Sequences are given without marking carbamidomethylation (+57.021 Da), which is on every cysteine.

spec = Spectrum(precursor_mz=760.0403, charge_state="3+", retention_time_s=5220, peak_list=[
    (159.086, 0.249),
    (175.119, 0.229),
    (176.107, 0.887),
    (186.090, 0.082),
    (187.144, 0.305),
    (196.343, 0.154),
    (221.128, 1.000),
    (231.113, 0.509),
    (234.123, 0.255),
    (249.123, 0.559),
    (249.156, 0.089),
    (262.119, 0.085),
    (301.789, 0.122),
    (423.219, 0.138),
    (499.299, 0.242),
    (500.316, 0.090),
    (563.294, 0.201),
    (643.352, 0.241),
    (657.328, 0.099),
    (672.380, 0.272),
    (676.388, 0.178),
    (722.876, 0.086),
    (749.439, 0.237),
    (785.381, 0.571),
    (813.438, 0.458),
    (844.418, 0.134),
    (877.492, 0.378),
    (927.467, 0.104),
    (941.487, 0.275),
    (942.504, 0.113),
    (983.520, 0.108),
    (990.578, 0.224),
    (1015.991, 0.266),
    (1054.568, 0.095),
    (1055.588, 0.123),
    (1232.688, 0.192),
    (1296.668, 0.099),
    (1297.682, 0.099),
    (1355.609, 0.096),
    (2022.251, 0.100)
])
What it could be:
  FTLDDGWFNQLQHIQM[+15.9949]LR [highly likely, 90%]
Modifications: oxidation on M16
Chemical formula: C103H152N28O29S
Calculated monoisotopic mass: 2277.1001 Da
Precursor error: -0.4 ppm
Matched intensity: 51%
Cleavages seen: 8 of 17
Source protein: Clustered mitochondria protein homolog (CLU1, A0A8S8ZTN5)
Position in protein: 787-804
Observed mass: 2277.099 Da
Residues whose order the peaks leave open: F1-T2, L3-F8, N9-Q10, Q15-L17
Fragment assignments: 175.119 (y1 +R) | 563.294 (y4 +QM[+15.9949]L) | 676.388 (y5 +I) | 813.438 (y6 +H) | 941.487 (y7 +Q) | 1054.568 (y8 +L) | 1296.668 (y10 +NQ) | 249.123 (b2 +FT) | 499.299 (y4-CH4SO) | 749.439 (y6-CH4SO) | 877.492 (y7-CH4SO) | 990.578 (y8-CH4SO) | 1232.688 (y10-CH4SO) | 231.113 (b2-H2O) | 221.128 (a2) | 1297.682 (y10 isotope)

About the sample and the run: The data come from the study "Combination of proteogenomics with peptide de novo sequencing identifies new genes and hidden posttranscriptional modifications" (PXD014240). Sample species: Sordaria macrospora. Sample details: strain: R19027 (wild type); genotype: wild type; genome: PRJNA391581; material: mycelium; time: 7 days; medium: BMM liquid medium; method: trypsin digestion, pH 8. Peptides were produced with trypsin as the protease.